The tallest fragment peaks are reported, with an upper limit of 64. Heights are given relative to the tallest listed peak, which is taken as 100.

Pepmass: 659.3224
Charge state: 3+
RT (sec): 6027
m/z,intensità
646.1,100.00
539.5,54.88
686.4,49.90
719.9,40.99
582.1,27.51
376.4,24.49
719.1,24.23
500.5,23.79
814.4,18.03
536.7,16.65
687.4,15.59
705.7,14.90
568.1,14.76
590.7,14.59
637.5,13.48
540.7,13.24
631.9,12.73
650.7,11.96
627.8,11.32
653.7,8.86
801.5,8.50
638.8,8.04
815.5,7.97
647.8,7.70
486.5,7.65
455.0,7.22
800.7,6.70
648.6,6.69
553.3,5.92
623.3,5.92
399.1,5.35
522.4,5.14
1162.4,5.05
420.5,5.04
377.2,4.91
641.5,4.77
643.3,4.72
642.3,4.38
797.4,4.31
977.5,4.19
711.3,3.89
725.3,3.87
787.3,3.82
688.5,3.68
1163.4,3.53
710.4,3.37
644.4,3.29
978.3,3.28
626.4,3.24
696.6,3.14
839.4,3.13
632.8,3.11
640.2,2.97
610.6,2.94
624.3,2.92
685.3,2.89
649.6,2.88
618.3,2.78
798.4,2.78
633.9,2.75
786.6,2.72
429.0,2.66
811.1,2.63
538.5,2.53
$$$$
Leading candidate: [TMT6plex]-WHGDNC[Carbamidomethyl]YQFYK[TMT6plex]
ID confidence: high
Theoretical neutral mass: 1974.9452 Da; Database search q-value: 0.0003; From protein: C-type lectin domain family 1 member A (CLEC1A, Q8NC01); Protein positions: 143-153; Protein's organism: Homo sapiens; Neutral mass: 1974.945 Da; Order not fixed by the main ion series: W1-H2, G3-D4
Peaks accounted for: y1 = 376.4 | y1 iso1 = 377.2 | b6^2+ = 500.5 | y2 = 539.5 | y2 iso1 = 540.7 | b2 = 553.3 | b7^2+ = 582.1 | y7^2+ = 626.4 | b8^2+ = 646.1 | precursor-H2O^3+ = 653.7 | y3 = 686.4 | y3 iso1 = 687.4 | b9^2+ = 719.1 | b4 = 725.3 | y4 = 814.4 | y4 iso1 = 815.5 | b5 = 839.4 | y5 = 977.5 | y5 iso1 = 978.3

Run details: The sample derives from Homo sapiens. Proximity-labelled cells lysed, methanol-precipitated, reduced/alkylated, biotinylated proteins enriched on streptavidin agarose, on-bead trypsin digestion, TMT10plex labelling, pooled, desalted; LC-MS/MS on Orbitrap Fusion Lumos. Conditions of this sample: extract: streptavidin enrichment of proximity-biotinylated plasma membrane proteins. The peptides come from proteins digested with trypsin. Mass spectrometer Orbitrap Fusion Lumos, fragmentation CID. Low-resolution MS/MS; allow 0.5 m/z on fragment masses.